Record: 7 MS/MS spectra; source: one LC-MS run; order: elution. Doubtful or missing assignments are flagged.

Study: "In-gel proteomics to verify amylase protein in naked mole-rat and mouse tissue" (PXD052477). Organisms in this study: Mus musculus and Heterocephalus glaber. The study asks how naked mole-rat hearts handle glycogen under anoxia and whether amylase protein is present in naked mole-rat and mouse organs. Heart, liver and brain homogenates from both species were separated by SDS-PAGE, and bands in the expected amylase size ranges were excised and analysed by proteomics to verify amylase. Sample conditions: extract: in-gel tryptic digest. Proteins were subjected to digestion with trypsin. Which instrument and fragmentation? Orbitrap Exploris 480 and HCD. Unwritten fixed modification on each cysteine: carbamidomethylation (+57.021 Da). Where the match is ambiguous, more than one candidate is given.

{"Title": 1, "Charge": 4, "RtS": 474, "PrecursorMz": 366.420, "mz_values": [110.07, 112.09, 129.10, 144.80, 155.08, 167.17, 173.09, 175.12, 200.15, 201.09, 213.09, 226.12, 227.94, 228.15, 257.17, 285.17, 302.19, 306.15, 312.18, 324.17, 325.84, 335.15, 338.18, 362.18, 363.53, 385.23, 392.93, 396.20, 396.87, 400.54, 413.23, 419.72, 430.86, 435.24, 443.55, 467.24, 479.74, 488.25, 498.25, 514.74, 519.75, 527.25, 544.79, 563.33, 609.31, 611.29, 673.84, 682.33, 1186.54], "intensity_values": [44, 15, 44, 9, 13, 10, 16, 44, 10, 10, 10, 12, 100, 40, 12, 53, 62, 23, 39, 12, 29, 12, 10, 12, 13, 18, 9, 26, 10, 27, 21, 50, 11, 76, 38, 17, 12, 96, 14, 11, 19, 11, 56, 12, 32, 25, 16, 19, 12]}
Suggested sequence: ATDHGSESDKPYR (prob. 85%)
Interpreted peaks: 175.12 -> y1, 338.18 -> y2, 435.24 -> y3, 563.33 -> y4, 519.75 -> y9^2+, 430.86 -> y11^3+, 173.09 -> b2, 213.09 -> b4^2+, 155.08 -> b2-H2O, 110.07 -> imm. H, 112.09 -> imm. R-NH3

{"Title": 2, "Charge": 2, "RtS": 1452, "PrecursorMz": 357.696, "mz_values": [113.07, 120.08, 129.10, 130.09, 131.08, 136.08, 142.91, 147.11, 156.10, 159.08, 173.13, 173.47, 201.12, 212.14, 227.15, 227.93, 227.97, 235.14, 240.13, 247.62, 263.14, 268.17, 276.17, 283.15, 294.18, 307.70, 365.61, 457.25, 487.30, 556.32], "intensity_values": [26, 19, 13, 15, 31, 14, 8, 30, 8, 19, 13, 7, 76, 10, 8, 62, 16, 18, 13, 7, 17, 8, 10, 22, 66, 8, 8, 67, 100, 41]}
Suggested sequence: no reliable match

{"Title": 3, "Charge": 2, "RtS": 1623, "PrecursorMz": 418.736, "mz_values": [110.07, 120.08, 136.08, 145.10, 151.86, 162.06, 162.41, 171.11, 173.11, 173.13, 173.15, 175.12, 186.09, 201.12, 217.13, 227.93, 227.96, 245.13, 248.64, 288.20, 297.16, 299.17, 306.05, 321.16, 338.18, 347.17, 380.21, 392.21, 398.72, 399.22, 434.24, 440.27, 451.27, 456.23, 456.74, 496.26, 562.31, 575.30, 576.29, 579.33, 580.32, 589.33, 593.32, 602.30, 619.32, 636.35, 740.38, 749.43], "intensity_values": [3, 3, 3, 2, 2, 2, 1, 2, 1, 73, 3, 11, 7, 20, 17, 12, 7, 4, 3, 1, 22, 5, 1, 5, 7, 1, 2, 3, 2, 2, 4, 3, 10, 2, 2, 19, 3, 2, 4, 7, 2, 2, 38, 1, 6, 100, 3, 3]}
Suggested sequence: SLGQIYR (prob. 85%); or SLGQLYR (prob. 10%)
Interpreted peaks (top candidate): 175.12 -> y1, 338.18 -> y2, 451.27 -> y3, 579.33 -> y4, 636.35 -> y5, 749.43 -> y6, 201.12 -> b2, 321.16 -> y2-NH3, 434.24 -> y3-NH3, 619.32 -> y5-NH3, 173.13 -> a2, 171.11 -> int. LG, 186.09 -> int. GQ, 299.17 -> int. LGQ, 136.08 -> imm. Y

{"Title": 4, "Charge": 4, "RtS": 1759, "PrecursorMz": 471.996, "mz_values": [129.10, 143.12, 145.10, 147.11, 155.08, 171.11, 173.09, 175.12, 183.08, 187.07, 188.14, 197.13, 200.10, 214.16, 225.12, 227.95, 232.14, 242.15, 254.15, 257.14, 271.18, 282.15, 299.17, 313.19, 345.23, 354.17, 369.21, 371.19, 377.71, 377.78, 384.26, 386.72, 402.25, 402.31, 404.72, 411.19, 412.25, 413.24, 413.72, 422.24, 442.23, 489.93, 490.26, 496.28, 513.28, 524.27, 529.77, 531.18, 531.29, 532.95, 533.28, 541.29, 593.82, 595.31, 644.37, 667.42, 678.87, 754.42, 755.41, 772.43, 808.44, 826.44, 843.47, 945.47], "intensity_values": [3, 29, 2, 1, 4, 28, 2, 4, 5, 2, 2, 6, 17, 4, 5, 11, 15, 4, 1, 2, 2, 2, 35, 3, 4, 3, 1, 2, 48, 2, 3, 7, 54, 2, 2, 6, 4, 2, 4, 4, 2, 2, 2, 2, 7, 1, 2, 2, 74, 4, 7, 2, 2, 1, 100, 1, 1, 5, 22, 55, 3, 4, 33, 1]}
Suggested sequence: unidentified

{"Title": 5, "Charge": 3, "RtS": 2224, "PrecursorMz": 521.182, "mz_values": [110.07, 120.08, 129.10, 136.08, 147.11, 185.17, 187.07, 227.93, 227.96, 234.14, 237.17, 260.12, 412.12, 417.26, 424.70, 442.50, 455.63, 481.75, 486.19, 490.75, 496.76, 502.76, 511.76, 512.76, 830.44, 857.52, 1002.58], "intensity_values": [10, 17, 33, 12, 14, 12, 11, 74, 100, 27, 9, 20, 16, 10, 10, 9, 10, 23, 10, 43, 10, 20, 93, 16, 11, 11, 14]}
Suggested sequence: no reliable match

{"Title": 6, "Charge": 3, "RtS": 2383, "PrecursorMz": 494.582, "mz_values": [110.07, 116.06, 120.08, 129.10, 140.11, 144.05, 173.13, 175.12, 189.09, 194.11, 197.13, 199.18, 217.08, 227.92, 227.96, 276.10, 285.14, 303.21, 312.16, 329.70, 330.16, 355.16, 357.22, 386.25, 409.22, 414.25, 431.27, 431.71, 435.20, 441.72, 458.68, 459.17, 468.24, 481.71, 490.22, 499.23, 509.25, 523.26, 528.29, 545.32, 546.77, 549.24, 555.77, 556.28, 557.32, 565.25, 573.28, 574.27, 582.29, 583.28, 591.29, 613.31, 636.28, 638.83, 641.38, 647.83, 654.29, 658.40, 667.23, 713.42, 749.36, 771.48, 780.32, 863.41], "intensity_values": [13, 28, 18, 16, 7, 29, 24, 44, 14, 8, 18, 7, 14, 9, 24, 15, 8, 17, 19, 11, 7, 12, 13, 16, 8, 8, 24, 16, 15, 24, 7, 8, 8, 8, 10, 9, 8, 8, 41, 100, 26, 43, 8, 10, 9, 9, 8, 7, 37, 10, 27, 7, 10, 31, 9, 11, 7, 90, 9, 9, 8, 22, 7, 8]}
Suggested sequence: unknown

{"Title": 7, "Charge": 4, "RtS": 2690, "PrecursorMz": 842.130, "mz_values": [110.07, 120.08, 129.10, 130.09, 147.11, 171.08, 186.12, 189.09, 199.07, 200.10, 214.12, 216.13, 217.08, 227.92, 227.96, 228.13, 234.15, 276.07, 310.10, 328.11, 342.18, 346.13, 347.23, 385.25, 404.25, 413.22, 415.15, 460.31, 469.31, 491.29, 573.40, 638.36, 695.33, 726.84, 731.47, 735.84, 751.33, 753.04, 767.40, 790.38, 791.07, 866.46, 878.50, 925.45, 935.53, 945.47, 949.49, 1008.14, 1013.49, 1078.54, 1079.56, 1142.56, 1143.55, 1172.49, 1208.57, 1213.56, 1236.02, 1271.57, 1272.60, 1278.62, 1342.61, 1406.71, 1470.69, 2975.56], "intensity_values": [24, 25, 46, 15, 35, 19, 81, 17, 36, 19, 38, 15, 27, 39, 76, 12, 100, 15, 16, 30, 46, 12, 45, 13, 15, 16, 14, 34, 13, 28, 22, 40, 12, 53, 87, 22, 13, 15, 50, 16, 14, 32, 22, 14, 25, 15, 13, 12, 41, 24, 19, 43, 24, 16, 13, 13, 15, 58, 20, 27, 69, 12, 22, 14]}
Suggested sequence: unknown
Some peaks fit a peptide that may have been co-isolated: NVQAEEM[Oxidation]VEFSSGLK [z=2] - 147.11 -> y1, 214.12 -> b2, 342.18 -> b3, 404.25 -> y4, 413.22 -> b4, 491.29 -> y5, 638.36 -> y6, 866.46 -> y8, 1013.49 -> y9, 1271.57 -> y11, 1342.61 -> y12